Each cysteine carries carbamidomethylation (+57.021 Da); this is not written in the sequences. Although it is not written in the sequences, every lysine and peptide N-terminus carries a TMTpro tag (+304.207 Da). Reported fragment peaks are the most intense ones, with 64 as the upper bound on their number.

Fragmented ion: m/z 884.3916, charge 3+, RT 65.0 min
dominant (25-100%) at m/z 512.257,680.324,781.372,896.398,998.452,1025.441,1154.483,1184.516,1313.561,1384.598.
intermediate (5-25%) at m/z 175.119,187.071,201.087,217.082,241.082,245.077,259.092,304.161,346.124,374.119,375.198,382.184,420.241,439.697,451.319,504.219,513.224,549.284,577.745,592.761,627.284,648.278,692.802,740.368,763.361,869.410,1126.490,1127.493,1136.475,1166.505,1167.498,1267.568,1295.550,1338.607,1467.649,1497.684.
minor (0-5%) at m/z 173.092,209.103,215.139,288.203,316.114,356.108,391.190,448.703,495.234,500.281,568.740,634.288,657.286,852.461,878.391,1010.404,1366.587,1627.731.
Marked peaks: {"y1": 175.12, "y2": 304.16, "y3": 375.20, "y4": 512.26, "y5": 627.28, "y6": 740.37, "y7": 869.41, "y8": 998.45, "y9": 1127.49, "y10": 1184.52, "y10 2+": 592.76, "y11": 1313.56, "y11 2+": 657.29, "y12": 1384.60, "y12 2+": 692.80, "y13": 1497.68, "y15 2+": 878.39, "b1": 420.24, "b2": 549.28, "b3": 680.32, "b4": 781.37, "b5": 896.40, "b6": 1025.44, "b7": 1154.48, "b8": 1267.57, "b9": 1338.61, "b10": 1467.65, "y4-NH3": 495.23, "y10-H2O": 1166.51, "y10-NH3": 1167.50, "y11-H2O": 1295.55, "y11-H2O 2+": 648.28, "y12-H2O": 1366.59, "b4-H2O": 763.36, "b7-H2O": 1136.48, "a7": 1126.49, "int. AE-CO": 173.09, "int. EG": 187.07, "int. AE": 201.09, "int. HA": 209.10, "int. TD": 217.08, "int. EE-H2O": 241.08, "int. DE": 245.08, "int. EE": 259.09, "int. EGE": 316.11, "int. TDE": 346.12, "int. DEE-H2O": 356.11, "int. DEE": 374.12}
Leading candidate: DEMTDEELAEGEEEIDHAER (0.99)
Formula: C101[13C]7H168N26[15N]2O47S
Monoisotopic mass: 2650.1513 Da
Precursor mass error: +0.6 ppm
Bonds covered: 19 of 19
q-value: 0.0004
Protein: Calcium-transporting ATPase (Atp2b3, Q0VF55)
Location: 1076-1095
Order not fixed by the main ion series: none

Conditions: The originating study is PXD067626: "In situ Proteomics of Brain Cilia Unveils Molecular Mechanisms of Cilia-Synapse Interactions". Derived from Mus musculus. Sample conditions: extract: streptavidin-enriched biotinylated proteins; fraction: fraction 2. Digestion enzyme: trypsin. MS2 fragmentation method: HCD.